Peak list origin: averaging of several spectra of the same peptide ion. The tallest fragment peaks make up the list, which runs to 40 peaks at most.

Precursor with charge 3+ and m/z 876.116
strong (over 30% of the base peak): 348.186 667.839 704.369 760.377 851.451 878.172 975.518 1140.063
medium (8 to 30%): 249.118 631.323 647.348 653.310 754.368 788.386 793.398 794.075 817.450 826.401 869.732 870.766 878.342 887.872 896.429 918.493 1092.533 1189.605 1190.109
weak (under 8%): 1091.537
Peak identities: y5 = 647.35, y6 = 704.37, y7 = 817.45, y8 = 918.49, y9 = 975.52, y12²⁺ = 631.32, y20²⁺ = 1091.54, y21²⁺ = 1140.06, y21³⁺ = 760.38, y22²⁺ = 1189.61, y22³⁺ = 793.40, b2 = 249.12, b3 = 348.19, b15²⁺ = 826.40, b17-H2O²⁺ = 896.43, y22²⁺ isotope = 1190.11
Candidate peptides:
- TFVPPFDHPDVITGQGTIGMEIVR (highly likely, 90%)
Modifications: none
Calculated mass: 2625.3261 Da

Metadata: Taxonomy: Zea mays. Frag. method: CID.